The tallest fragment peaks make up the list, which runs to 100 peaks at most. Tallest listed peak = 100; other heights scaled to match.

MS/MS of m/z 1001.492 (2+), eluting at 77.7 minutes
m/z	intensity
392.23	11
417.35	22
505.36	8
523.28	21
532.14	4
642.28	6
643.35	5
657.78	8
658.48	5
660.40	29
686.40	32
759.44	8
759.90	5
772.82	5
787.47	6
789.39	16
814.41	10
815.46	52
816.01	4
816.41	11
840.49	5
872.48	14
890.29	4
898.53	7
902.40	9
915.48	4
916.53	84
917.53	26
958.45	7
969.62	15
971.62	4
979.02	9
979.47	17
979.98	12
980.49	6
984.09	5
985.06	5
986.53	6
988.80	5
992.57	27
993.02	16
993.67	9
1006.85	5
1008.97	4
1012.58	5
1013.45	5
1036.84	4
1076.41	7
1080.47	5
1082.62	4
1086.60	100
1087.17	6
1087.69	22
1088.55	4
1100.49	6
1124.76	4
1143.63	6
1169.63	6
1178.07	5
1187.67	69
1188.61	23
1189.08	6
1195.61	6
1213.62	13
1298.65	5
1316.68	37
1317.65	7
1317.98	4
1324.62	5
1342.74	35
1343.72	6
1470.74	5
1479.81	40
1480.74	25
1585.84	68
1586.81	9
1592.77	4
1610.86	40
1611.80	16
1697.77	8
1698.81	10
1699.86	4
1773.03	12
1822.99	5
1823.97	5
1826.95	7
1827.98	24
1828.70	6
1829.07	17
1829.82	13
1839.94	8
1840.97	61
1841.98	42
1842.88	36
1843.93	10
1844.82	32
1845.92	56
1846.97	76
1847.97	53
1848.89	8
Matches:
* [+304.2071]-SMYETPSLEQDLER | 0.99
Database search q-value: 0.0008; Order not shown by the fragments: none
Fragment assignments: b1 392.23 | y3 417.35 | b2-H2O 505.36 | b2 523.28 | a3 658.48 | y5 660.40 | b3 686.40 | a4 787.47 | y6 789.39 | b4 815.46 | b5-H2O 898.53 | y7 902.40 | b5 916.53 | b5 13C 917.53 | y8-H2O 971.62 | precursor-H2O 2+ 992.57 | b6 1013.45 | b7-H2O 1082.62 | y9 1086.60 | b7 1100.49 | y10-H2O 1169.63 | y10 1187.67 | y10 13C 1188.61 | b8-H2O 1195.61 | b8 1213.62 | y11-H2O 1298.65 | y11 1316.68 | y11 13C 1317.65 | b9-H2O 1324.62 | b9 1342.74 | b9 13C 1343.72 | b10 1470.74 | y12 1479.81 | y12 13C 1480.74 | b11 1585.84 | b11 13C 1586.81 | y13-H2O 1592.77 | y13 1610.86 | y13 13C 1611.80 | b12 1698.81 | b12 13C 1699.86 | b13 1827.98

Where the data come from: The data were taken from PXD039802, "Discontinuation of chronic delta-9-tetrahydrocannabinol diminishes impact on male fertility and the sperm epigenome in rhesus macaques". Sampled organism(s): Macaca mulatta. Adult male rhesus macaques consumed daily THC edibles with stepwise dose increases, then stopped THC; each animal served as its own control. Seminal fluid was sampled before THC, at moderate and heavy THC doses, and after discontinuation, and compared by TMT quantitative proteomics. The sample: run type: fraction series; material: seminal fluid; mixed conditions: pre-THC, moderate THC, heavy THC and post-discontinuation samples plus pooled reference. The proteins had been digested by trypsin. Run on Orbitrap Fusion. Fragment tolerance: 0.5 m/z.